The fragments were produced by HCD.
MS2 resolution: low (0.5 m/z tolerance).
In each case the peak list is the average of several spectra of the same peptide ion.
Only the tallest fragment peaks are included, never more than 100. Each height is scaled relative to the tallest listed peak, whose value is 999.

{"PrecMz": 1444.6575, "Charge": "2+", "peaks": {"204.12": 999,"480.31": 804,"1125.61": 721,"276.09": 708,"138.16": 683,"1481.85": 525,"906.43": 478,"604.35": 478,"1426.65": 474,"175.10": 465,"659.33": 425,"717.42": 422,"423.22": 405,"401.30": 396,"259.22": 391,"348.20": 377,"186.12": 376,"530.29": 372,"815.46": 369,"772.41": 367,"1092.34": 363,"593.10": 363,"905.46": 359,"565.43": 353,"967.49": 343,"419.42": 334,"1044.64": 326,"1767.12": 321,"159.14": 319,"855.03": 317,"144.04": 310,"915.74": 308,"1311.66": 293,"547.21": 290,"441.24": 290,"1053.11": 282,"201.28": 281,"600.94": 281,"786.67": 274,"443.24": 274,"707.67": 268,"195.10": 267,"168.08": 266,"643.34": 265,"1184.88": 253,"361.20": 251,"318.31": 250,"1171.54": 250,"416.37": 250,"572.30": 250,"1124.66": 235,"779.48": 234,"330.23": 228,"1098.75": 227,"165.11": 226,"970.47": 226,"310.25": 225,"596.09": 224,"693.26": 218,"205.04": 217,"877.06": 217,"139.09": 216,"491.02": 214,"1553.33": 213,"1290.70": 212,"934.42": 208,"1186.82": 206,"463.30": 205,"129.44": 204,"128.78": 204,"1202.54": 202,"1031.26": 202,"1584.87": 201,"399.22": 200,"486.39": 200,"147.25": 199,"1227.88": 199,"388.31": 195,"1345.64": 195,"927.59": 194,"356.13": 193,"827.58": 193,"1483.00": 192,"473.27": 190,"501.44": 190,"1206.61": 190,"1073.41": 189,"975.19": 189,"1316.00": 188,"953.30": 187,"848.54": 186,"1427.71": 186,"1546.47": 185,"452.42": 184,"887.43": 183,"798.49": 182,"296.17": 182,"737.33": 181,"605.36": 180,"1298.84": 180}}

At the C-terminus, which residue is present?
K (lysine).

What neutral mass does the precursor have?
It comes to 2887.300 Da, via (m/z − 1.00728) × 2.

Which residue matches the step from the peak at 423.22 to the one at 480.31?
The interval measures 57.09 and matches glycine (G), residue mass 57.02.

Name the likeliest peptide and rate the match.
M[Oxidation]QFGIPEESSLGDGLGEGYGMLGQAGSGK
Confidence: confident

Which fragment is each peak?
204.12: y2
480.31: b4
1125.61: y12
276.09: b2
1481.85: y16
604.35: y7
717.42: y8
423.22: b3
348.20: y4
186.12: y2-H2O
530.29: y6-NH3
905.46: y10
419.42: y5
1311.66: y14
547.21: y6
330.23: y4-H2O
463.30: b4-NH3
147.25: y1
927.59: y20^2
827.58: y18^2
1483.00: y16 iso1
848.54: y9
887.43: y10-H2O
605.36: y7 iso1

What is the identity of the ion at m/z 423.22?
The peak at m/z 423.22 belongs to b3, i.e. the first 3 residues (MQF), charge 1+.

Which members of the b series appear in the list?
b2, b3 and b4.

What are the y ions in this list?
y1, y2, y4, y5, y6, y7, y8, y9, y10, y12, y14, y16, y18 and y20.

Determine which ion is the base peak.
The signal at m/z 204.12 is annotated y2: the last 2 residues (GK), charge 1+.